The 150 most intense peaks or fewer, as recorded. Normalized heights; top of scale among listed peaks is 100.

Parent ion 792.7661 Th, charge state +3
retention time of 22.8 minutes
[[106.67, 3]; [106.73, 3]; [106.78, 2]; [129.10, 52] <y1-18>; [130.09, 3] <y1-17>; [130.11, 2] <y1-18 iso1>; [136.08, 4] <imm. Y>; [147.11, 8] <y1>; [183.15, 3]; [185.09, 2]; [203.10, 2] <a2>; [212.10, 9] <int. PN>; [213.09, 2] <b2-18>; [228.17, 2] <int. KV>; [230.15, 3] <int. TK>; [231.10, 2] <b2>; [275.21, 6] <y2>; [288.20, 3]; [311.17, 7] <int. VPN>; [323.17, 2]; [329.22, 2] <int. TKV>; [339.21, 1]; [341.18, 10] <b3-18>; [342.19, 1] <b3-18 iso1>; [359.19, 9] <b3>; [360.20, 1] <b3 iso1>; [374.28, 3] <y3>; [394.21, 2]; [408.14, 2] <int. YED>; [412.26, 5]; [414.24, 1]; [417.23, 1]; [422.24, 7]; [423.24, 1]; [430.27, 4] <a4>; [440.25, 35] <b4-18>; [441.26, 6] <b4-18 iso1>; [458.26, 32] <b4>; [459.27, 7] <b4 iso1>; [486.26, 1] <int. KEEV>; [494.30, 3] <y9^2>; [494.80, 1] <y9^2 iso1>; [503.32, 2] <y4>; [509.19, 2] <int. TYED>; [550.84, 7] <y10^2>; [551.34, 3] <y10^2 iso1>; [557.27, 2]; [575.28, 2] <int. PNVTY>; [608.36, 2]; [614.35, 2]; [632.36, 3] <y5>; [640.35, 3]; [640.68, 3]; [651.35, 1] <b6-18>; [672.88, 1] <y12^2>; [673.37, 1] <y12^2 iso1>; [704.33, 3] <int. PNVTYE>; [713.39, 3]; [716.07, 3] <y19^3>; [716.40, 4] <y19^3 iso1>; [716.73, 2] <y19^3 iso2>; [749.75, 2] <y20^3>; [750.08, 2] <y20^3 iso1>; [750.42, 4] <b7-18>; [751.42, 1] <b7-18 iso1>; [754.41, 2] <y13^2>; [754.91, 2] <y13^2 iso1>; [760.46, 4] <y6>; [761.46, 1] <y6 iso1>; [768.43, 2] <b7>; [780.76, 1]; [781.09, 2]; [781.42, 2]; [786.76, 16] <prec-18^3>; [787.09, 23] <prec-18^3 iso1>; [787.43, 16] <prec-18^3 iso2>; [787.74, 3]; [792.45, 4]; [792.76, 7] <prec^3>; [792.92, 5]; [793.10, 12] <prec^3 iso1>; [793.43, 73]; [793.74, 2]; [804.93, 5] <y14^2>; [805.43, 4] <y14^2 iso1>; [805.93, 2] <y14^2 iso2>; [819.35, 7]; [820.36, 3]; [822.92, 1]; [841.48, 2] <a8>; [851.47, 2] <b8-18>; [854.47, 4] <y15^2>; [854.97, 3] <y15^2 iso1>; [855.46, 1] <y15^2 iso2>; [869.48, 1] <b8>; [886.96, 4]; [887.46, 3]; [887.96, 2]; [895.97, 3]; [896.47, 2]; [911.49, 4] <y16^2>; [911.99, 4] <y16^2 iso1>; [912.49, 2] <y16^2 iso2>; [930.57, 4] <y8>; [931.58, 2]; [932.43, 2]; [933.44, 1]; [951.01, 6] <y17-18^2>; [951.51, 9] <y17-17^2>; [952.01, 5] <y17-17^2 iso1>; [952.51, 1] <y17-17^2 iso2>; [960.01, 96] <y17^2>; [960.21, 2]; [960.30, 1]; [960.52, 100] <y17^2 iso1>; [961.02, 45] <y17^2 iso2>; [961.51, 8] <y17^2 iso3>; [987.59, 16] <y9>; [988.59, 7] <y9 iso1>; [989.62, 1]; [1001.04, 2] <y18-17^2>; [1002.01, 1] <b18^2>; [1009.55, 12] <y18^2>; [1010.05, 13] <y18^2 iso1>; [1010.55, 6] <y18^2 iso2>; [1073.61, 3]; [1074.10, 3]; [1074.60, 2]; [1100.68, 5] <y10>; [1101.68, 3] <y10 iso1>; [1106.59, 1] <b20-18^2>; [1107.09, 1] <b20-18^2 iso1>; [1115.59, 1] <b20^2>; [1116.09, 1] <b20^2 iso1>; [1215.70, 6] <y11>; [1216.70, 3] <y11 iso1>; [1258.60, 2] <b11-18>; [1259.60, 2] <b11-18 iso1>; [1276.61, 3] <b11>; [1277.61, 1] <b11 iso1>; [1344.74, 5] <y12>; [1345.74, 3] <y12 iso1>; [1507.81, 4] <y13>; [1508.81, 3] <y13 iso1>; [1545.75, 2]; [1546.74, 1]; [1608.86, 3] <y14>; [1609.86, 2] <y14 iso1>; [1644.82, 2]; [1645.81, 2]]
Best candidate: ETKVPNVTYEDIGGLKEEVKK 0.99
Mods: none; Calculated monoisotopic mass: 2375.2584 Da; Explained intensity: 80%; Backbone bonds with an ion: 19 of 20; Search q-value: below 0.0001; Protein: CDC48 cell division cycle protein family member (MMP0176, Q6M0U2); Location: 168-188; Organism: Methanococcus maripaludis; Measured neutral mass: 2375.276 Da

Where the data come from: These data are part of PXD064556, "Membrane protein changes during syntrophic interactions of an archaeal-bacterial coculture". Species listed for the study: Nitratidesulfovibrio vulgaris str. Hildenborough and Methanococcus maripaludis S2. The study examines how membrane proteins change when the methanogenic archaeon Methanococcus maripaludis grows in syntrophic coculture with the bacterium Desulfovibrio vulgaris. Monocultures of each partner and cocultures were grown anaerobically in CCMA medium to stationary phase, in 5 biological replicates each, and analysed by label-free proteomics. Experimental condition: material: whole cells; medium: CCMA medium, anaerobic, 37 °C; time: stationary phase. The digesting enzyme was trypsin. The spectra come from Orbitrap Exploris 480, and fragmentation was by HCD.